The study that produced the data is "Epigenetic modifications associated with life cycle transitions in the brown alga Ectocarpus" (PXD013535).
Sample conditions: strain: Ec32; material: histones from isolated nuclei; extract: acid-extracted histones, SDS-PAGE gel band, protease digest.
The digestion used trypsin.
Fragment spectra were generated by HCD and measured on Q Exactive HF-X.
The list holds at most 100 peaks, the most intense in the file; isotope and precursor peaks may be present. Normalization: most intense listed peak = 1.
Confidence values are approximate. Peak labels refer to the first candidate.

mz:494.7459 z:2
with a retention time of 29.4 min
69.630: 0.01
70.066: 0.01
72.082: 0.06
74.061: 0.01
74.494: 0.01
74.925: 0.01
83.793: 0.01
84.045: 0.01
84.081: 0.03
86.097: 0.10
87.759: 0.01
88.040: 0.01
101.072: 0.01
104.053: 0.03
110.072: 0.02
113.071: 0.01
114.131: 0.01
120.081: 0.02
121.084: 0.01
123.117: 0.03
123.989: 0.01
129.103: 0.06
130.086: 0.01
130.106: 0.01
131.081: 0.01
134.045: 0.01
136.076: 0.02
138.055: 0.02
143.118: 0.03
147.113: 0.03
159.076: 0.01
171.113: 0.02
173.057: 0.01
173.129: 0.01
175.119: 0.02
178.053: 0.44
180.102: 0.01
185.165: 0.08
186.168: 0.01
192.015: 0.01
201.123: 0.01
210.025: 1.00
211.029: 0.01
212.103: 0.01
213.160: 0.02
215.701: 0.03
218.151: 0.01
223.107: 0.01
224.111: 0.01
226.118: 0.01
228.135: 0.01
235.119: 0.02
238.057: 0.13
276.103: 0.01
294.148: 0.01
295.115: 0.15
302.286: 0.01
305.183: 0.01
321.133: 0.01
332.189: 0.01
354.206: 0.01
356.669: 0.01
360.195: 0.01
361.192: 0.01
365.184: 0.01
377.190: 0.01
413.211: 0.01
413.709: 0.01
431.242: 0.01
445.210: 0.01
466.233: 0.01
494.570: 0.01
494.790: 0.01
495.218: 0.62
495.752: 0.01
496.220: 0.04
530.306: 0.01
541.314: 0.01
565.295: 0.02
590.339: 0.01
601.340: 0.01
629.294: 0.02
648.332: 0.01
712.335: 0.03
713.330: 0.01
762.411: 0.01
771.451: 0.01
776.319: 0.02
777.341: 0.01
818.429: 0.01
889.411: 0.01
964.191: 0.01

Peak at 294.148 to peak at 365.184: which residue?
Gap 71.036: alanine (A), residue mass 71.037.

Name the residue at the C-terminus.
K, that is, lysine.

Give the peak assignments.
mz,ion
147.11,y1
294.15,y2
365.18,y3
466.23,y4
629.29,y5
776.32,y6
889.41,y7
445.21,y7(2+)
213.16,b2
360.20,b3
129.10,y1-H2O
130.09,y1-NH3
565.30,y5-CH4SO
712.34,y6-CH4SO
413.21,y7-CH4SO(2+)
185.17,a2
72.08,imm(V)
74.06,imm(T)
84.08,imm(K-NH3)
86.10,imm(L/I)
104.05,imm(M)
136.08,imm(Y)
130.11,y1-H2O M+1
186.17,a2 M+1
413.71,y7-CH4SO(2+) M+1

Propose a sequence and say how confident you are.
VLM[+15.9949]YTAM[+15.9949]K
Assignment confidence: secure, 99%

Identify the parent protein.
Flavine reductase (Esi_0035_0117, D7FYW5), residues 178 to 185.

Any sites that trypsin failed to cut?
None were missed.

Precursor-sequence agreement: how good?
From the calculated m/z, 494.7457, an error of +0.3 ppm follows.